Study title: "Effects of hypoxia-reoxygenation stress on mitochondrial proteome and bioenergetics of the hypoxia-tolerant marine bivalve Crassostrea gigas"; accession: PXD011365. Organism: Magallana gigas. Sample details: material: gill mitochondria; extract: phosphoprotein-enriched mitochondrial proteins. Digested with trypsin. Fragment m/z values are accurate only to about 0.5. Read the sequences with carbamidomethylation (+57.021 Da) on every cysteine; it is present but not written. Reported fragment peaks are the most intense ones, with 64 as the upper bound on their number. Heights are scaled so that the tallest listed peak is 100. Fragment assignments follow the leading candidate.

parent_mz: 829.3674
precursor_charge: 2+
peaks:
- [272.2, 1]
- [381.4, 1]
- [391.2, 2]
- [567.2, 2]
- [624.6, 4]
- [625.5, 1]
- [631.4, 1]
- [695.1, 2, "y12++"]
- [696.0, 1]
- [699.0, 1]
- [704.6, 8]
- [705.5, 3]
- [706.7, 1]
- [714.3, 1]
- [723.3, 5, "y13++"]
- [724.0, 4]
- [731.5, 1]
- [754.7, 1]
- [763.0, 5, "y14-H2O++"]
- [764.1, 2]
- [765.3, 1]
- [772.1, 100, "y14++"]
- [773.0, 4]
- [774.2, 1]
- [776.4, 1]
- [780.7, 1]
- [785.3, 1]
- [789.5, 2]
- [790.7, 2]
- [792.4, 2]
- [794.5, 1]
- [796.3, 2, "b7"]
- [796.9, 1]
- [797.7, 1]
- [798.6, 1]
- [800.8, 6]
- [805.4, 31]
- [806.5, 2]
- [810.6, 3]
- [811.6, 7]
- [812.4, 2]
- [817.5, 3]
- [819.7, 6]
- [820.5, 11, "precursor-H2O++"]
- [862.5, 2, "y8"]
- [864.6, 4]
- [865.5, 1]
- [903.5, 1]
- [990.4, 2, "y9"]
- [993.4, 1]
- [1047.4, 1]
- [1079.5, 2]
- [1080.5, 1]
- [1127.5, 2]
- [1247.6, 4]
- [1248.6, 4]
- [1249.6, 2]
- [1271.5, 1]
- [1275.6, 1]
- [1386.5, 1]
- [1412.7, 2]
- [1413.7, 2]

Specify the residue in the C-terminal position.
Arginine, i.e. R.

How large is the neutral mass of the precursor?
Neutral mass: 1656.720 Da; formula: (m/z − 1.00728) × 2.

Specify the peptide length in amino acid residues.
15 residues long.

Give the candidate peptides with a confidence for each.
DPGTCHQMGGTMIPR
Certainty: firm, 99%
Lower-ranked matches: none

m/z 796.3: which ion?
The identity of the m/z 796.3 peak is b7: the first 7 residues (DPGTCHQ), charge 1+.

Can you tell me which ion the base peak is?
That's y14++ at m/z 772.1, in other words the last 14 residues (PGTCHQMGGTMIPR), charge 2+.

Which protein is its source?
Tetraspanin (A0A8W8L2I5), residues 186 to 200 (shared; other genes: 3).

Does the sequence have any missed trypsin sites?
No site was missed.